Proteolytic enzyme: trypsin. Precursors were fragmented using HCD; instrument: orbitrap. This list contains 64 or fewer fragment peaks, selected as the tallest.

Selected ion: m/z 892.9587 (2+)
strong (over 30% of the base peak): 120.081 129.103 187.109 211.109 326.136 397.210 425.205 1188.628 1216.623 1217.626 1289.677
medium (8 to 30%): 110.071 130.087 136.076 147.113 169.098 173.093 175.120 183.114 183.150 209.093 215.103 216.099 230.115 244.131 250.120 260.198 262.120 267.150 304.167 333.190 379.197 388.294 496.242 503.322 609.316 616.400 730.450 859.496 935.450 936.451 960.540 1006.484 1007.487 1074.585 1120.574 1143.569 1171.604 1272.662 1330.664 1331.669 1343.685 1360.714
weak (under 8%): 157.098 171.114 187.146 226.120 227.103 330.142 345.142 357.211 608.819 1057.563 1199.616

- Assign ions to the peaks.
  129.10 is y1-H2O | 130.09 is y1-NH3 | 147.11 is y1 | 171.11 is internal VA | 173.09 is internal AT | 183.11 is a2 | 187.11 is internal VD-CO | 211.11 is b2 | 215.10 is internal VD | 216.10 is internal TN | 244.13 is internal DK | 260.20 is y2 | 326.14 is b3 | 330.14 is internal TNN | 345.14 is internal NTE | 388.29 is y3 | 397.21 is a4 | 425.21 is b4 | 496.24 is b5 | 503.32 is y4 | 616.40 is y5 | 730.45 is y6 | 859.50 is y7 | 960.54 is y8 | 1057.56 is y9-NH3 | 1074.59 is y9 | 1171.60 is y10-NH3 | 1188.63 is y10 | 1289.68 is y11 | 1343.69 is y12-NH3 | 1360.71 is y12

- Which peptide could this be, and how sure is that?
  (-17.03)-QVDVATNNTENLDKLK (firm)

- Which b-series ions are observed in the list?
  b2, b3, b4 and b5.